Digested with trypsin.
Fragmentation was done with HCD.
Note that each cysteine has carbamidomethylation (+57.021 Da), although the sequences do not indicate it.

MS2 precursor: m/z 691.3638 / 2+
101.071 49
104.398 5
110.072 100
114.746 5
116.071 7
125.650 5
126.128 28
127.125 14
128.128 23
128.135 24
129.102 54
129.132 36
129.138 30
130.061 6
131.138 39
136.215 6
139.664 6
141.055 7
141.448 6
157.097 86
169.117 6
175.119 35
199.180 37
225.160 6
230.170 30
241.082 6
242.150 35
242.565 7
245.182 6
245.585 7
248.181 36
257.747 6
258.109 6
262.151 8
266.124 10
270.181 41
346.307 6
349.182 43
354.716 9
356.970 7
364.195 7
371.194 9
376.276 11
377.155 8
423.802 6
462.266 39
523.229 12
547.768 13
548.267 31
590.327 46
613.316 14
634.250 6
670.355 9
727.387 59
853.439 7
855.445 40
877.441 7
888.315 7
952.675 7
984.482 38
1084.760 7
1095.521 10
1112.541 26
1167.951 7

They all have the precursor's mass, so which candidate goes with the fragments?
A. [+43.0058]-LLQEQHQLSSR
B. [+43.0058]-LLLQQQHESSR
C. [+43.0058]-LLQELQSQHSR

A fits best. How many b and y ions match? 13 for A, 7 for B and 8 for C.

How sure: 99%
Matched peaks: 175.119 [y1], 262.151 [y2], 349.182 [y3], 462.266 [y4], 590.327 [y5], 727.387 [y6], 364.195 [y6^2], 855.445 [y7], 984.482 [y8], 1112.541 [y9], 613.316 [y10^2], 157.097 [b1], 270.181 [b2], 1095.521 [y9-NH3], 547.768 [y9-H2O^2], 548.267 [y9-NH3^2], 129.102 [a1], 242.150 [internal LQ], 258.109 [internal QE], 266.124 [internal QH], 371.194 [internal LQE], 523.229 [internal QEQH], 101.071 [Imm-Q], 110.072 [Imm-H]